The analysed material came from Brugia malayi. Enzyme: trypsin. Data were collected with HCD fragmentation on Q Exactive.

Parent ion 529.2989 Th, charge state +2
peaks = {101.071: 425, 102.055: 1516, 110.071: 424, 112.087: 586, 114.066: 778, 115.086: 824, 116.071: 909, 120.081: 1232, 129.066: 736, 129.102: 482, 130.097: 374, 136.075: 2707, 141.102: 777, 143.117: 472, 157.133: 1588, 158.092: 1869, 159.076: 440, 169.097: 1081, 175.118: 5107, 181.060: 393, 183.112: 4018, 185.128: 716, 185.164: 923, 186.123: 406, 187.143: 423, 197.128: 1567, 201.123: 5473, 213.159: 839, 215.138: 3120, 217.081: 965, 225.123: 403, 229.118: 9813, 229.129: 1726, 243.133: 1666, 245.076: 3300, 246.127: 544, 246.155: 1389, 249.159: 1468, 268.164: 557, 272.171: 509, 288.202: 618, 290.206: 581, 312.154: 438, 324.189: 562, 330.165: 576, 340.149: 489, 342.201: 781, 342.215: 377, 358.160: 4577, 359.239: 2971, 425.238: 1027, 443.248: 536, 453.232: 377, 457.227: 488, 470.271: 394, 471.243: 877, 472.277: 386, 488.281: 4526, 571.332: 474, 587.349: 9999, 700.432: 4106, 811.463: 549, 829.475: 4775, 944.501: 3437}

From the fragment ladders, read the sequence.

The precursor ion (m/z 529.2989, charge 2+) has a neutral mass of 1056.583 Da.

Reading the y ions from the C-terminus, with water plus a proton (19.018) as the start:
y1 175.118: +156.100 = R
y2 246.155: +71.037 = A
y3 359.239: +113.084 = L/I
y4 488.281: +129.042 = E
y5 587.349: +99.068 = V
y6 700.432: +113.083 = L/I
y7 829.475: +129.043 = E
y8 944.501: +115.026 = D
Remaining mass between the last y ion and MH+: 113.09 = L/I

b series from the N-terminal end, starting value H+ (1.007):
b2 229.118: +228.111 = maybe D + L/I, or E + V, or M + P; order not shown
b3 358.160: +129.042 = E
b4 471.243: +113.083 = L/I

The sequence assigned to this spectrum is LDEIVELAR, and its computed mass is 1056.582 Da. The ladders do not distinguish L from I.

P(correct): 0.99
Marked peaks: imm. E 102.06; imm. R-NH3 112.09; int LA-CO 157.13; y1-NH3 158.09; y1 175.12; int LA 185.13; int IV-CO 185.16; a2 201.12; int IV 213.16; int EI-CO 215.14; int DE-CO 217.08; int EI-H2O 225.12; b2 229.12; y2-NH3 229.13; int EI 243.13; int DE 245.08; y2 246.16; int EIV-H2O 324.19; a3 330.17; b3-H2O 340.15; int EIV 342.20; y3-NH3 342.22; b3 358.16; y3 359.24; a4 443.25; b4-H2O 453.23; int DEIV 457.23; y4-H2O 470.27; b4 471.24; y4 488.28; y5 587.35; y6 700.43; y7-H2O 811.46; y7 829.48; y8 944.50